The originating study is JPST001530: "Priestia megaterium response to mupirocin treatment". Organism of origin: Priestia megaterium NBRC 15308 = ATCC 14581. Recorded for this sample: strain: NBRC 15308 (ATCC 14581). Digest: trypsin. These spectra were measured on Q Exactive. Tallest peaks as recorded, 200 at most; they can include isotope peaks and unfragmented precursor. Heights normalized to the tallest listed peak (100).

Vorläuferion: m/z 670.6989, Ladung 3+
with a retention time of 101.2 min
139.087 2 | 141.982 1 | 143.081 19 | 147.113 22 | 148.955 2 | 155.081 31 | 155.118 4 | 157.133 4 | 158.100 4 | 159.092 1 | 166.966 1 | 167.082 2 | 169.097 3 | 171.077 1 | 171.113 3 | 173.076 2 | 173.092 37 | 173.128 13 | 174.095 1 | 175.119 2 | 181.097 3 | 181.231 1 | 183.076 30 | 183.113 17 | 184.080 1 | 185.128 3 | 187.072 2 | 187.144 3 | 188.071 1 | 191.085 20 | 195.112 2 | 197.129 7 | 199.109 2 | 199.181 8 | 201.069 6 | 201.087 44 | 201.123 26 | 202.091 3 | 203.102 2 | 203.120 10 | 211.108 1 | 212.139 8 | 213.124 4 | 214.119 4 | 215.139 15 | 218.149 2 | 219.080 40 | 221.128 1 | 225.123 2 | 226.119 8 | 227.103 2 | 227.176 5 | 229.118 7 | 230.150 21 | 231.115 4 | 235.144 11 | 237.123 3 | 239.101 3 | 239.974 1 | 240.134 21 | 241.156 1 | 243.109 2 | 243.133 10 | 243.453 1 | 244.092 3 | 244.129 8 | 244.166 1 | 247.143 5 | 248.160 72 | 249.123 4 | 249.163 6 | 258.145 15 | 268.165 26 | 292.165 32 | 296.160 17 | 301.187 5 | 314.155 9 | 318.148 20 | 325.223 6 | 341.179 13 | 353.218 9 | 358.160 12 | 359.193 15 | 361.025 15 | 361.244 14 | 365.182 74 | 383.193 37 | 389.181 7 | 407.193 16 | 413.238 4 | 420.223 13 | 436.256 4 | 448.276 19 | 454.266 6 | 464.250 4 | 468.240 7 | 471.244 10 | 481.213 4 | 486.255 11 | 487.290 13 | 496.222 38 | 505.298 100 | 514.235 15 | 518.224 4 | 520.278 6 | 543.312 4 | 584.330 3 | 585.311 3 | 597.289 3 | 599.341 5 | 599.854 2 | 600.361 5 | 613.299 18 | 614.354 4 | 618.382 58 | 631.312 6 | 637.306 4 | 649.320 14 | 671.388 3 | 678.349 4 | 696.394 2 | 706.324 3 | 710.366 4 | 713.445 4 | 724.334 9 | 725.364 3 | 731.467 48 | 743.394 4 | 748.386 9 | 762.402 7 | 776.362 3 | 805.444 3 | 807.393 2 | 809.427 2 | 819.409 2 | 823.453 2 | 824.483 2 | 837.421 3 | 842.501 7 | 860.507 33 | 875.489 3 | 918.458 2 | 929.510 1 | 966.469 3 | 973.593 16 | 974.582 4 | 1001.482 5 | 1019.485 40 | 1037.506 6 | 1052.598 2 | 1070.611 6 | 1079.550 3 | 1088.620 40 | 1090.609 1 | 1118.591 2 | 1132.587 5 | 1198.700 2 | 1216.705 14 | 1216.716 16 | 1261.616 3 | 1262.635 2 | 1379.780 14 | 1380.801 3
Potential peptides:
1. EAISMVYKDIELLGSITK (99%)
Modified residues: none
Calculated monoisotopic mass: 2009.0755 Da
Error: -0.3 ppm
Backbone bonds with an ion: 14 of 17
Protein's organism: Priestia megaterium
Order not shown by the fragments: E1-A2, I3-S4, M5-V6
Peak identities: 147.11: y(1); 248.16: y(2); 361.24: y(3); 448.28: y(4); 505.30: y(5); 618.38: y(6); 731.47: y(7); 860.51: y(8); 973.59: y(9); 1088.62: y(10); 1216.72: y(11); 1379.78: y(12); 805.44: y(14)++; 201.09: b(2); 631.31: b(6); 1037.51: b(9); 230.15: y(2)-H2O; 487.29: y(5)-H2O; 842.50: y(8)-H2O; 1070.61: y(10)-H2O; 1198.70: y(11)-H2O; 599.85: y(11)-H2O++; 183.08: b(2)-H2O; 296.16: b(3)-H2O; 383.19: b(4)-H2O; 514.24: b(5)-H2O; 613.30: b(6)-H2O; 776.36: b(7)-H2O; 1019.49: b(9)-H2O; 1261.62: b(11)-H2O; 173.09: a(2); 157.13: AI-CO internal; 171.11: LG internal; 173.13: IS-CO internal; 183.11: IS-H2O internal; 185.13: AI internal; 187.14: IT-CO internal; 191.09: SM-CO internal; 197.13: IT-H2O internal; 199.18: LL-CO internal; 201.07: SM-H2O internal; 201.12: IS internal; 203.12: MV-CO internal; 215.14: IT internal; 219.08: SM internal; 225.12: IE-H2O internal; 227.18: LL internal; 229.12: DI internal; 231.12: MV internal; 240.13: LGS-H2O internal; 243.13: IE internal; 244.13: KD internal; 258.15: LGS internal; 292.17: YK internal; 318.15: SMV internal; 358.16: DIE internal; 359.19: GSIT internal; 407.19: YKD internal; 413.24: ELLG internal; 471.24: DIEL internal; 481.21: SMVY internal; 486.26: KDIE internal; 520.28: YKDI internal; 174.10: a(2) 13C; 184.08: b(2)-H2O 13C; 202.09: b(2) 13C; 249.16: y(2) 13C